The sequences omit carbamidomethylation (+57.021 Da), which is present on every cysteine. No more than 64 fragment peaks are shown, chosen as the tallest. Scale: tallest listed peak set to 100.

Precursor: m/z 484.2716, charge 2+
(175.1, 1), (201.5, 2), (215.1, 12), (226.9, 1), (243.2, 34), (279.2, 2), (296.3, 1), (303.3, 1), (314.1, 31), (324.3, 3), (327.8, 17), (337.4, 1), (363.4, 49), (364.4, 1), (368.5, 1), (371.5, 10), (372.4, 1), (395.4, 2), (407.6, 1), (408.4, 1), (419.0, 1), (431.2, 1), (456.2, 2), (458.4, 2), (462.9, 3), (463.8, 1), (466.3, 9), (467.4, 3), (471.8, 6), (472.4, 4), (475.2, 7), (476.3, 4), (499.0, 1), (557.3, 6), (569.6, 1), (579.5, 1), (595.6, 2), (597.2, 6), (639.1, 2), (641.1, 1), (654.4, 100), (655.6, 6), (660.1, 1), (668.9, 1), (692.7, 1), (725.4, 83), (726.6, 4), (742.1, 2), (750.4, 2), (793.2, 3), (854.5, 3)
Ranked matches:
1. IEAPWPVR (confidence 0.99)
PTMs: none
Chemical formula: C46H70N12O11
Monoisotopic mass: 966.5287 Da
Precursor error: -0.1 ppm
Explained intensity: 84%
Backbone bonds with an ion: 5 of 7
Neutral mass: 966.529 Da
Order taken from the database: P6-R8
Ions assigned:
371.5: y3
557.3: y4
279.2: y4++
654.4: y5
327.8: y5++
725.4: y6
363.4: y6++
854.5: y7
243.2: b2
314.1: b3
597.2: b5
215.1: a2
475.2: precursor-H2O++
372.4: y3 isotope
655.6: y5 isotope
726.6: y6 isotope

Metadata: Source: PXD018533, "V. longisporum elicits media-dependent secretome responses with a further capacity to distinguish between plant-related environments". The sample originates from Verticillium longisporum. Conditions of this sample: strain: Vl43; material: culture supernatant (exoproteome); medium: simulated xylem medium; time: 4 days in test medium after 4 days pre-culture. The digestion used trypsin. Instrument: LTQ Orbitrap Velos; fragmentation: CID. Low-resolution MS/MS; allow 0.5 m/z on fragment masses.